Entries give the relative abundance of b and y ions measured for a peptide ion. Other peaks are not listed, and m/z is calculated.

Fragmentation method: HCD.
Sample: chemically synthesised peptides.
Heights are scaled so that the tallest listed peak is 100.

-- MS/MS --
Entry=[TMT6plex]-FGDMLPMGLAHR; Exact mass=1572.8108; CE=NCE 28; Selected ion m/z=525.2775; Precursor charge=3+
#m/z	intensità	assegnazione
175.119	6.0	y1
277.164	2.0	y5(2+)
312.178	4.0	y2
342.684	2.0	y6(2+)
377.239	1.0	b1
383.215	11.0	y3
391.211	100.0	y7(2+)
447.753	3.0	y8(2+)
496.299	6.0	y4
549.287	45.0	b3
553.320	48.0	y5
680.328	98.0	b4
684.361	26.0	y6
781.414	79.0	y7
793.412	65.0	b5
1078.526	2.0	b8

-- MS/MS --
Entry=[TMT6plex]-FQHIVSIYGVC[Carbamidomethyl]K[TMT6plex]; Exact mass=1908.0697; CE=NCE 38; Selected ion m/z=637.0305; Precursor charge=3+
#m/z	intensità	assegnazione
268.657	5.0	y2(2+)
318.191	2.0	y3(2+)
321.682	100.0	b3(2+)
376.276	39.0	y1
377.239	3.0	b1
378.224	53.0	b4(2+)
427.758	29.0	b5(2+)
471.274	37.0	b6(2+)
505.297	44.0	b2
536.306	60.0	y2
609.348	2.0	b8(2+)
635.375	14.0	y3
642.356	85.0	b3
692.396	57.0	y4
755.440	14.0	b4
854.509	7.0	b5
855.460	37.0	y5
941.541	4.0	b6
968.544	5.0	y6
1055.576	12.0	y7
1154.644	4.0	y8

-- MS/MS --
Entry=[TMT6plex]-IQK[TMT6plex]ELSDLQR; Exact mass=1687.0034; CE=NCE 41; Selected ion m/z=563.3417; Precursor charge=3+
#m/z	intensità	assegnazione
175.119	65.0	y1
303.178	7.0	y2
343.254	22.0	b1
414.789	13.0	b3(2+)
416.262	76.0	y3
471.313	13.0	b2
479.310	26.0	b4(2+)
531.289	4.0	y4
535.852	12.0	b5(2+)
579.368	9.0	b6(2+)
609.356	5.0	y8(2+)
618.321	8.0	y5
636.882	100.0	b7(2+)
673.385	11.0	y9(2+)
693.424	6.0	b8(2+)
731.405	13.0	y6
757.453	12.0	b9(2+)
860.447	7.0	y7
1272.756	2.0	b7

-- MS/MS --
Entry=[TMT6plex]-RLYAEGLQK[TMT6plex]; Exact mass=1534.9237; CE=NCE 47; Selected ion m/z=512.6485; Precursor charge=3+
#m/z	intensità	assegnazione
193.639	41.0	b1(2+)
250.181	10.0	b2(2+)
331.713	17.0	b3(2+)
367.232	10.0	b4(2+)
376.276	100.0	y1
386.271	28.0	b1
431.753	32.0	b5(2+)
460.264	32.0	b6(2+)
499.355	7.0	b2
504.334	60.0	y2
516.806	4.0	b7(2+)
580.835	3.0	b8(2+)
662.419	9.0	b3
674.440	15.0	y4
733.456	6.0	b4
803.482	4.0	y5
862.498	13.0	b5
874.520	5.0	y6
919.520	19.0	b6
1032.604	4.0	b7
1160.662	1.0	b8

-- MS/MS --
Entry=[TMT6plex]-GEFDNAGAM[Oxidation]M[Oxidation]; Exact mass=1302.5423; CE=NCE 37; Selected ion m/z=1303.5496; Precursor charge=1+
#m/z	intensità	assegnazione
166.053	1.0	y1
287.192	9.0	b1
313.089	2.0	y2
416.234	34.0	b2
563.303	15.0	b3
678.330	100.0	b4
792.373	52.0	b5
863.410	26.0	b6
920.431	37.0	b7
991.468	23.0	b8

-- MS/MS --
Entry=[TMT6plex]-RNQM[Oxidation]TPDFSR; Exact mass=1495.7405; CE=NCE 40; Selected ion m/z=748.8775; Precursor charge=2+
#m/z	intensità	assegnazione
175.119	82.0	y1
262.151	11.0	y2
386.271	20.0	b1
409.219	100.0	y3
500.314	22.0	b2
524.246	3.0	y4
621.299	56.0	y5
628.373	4.0	b3
722.347	5.0	y6

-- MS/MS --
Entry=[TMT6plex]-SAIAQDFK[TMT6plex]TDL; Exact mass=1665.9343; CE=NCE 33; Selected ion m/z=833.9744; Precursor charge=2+
#m/z	intensità	assegnazione
317.202	16.0	b1
388.239	28.0	b2
501.323	33.0	b3
572.361	16.0	b4
660.390	25.0	b8(2+)
700.419	10.0	b5
705.434	8.0	y4
710.914	14.0	b9(2+)
768.427	100.0	b10(2+)
815.446	40.0	b6
852.503	33.0	y5
962.514	4.0	b7
967.530	9.0	y6
1095.588	8.0	y7
1166.625	21.0	y8
1279.710	6.0	y9
1350.747	5.0	y10

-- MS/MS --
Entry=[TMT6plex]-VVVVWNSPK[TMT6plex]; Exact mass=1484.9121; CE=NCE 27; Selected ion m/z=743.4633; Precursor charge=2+
#m/z	intensità	assegnazione
329.239	76.0	b1
376.276	11.0	y1
428.307	69.0	b2
473.328	100.0	y2
527.375	92.0	b3
560.361	38.0	y3
626.444	97.0	b4
674.403	48.0	y4
812.523	31.0	b5
860.483	93.0	y5
926.566	33.0	b6
959.551	69.0	y6
1013.598	38.0	b7
1058.620	51.0	y7
1157.688	56.0	y8

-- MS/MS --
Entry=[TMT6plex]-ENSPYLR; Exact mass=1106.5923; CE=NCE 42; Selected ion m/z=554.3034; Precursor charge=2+
#m/z	intensità	assegnazione
175.119	100.0	y1
288.203	10.0	y2
359.213	23.0	b1
451.266	2.0	y3
473.256	28.0	b2
548.319	17.0	y4
560.288	97.0	b3
635.351	10.0	y5
657.341	6.0	b4
749.394	26.0	y6
820.404	49.0	b5

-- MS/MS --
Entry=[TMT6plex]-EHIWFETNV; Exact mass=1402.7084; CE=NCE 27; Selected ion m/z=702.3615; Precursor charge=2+
#m/z	intensità	assegnazione
118.086	1.0	y1
232.129	25.0	y2
333.177	24.0	y3
359.213	4.0	b1
398.221	39.0	b4(2+)
462.219	7.0	y4
471.755	51.0	b5(2+)
496.272	20.0	b2
536.277	100.0	b6(2+)
586.801	60.0	b7(2+)
609.356	69.0	b3
643.822	56.0	b8(2+)
795.435	59.0	b4
942.503	36.0	b5
1071.546	37.0	b6
1172.594	10.0	b7
1286.637	2.0	b8

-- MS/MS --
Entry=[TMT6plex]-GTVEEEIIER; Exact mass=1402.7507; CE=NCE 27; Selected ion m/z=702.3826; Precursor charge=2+
#m/z	intensità	assegnazione
175.119	99.0	y1
287.192	11.0	b1
304.162	7.0	y2
388.239	16.0	b2
417.246	6.0	y3
487.308	17.0	b3
530.330	48.0	y4
616.350	26.0	b4
659.372	29.0	y5
745.393	39.0	b5
788.415	20.0	y6
874.436	100.0	b6
917.457	16.0	y7
987.520	72.0	b7
1016.526	14.0	y8
1100.604	35.0	b8
1117.573	13.0	y9
1229.646	66.0	b9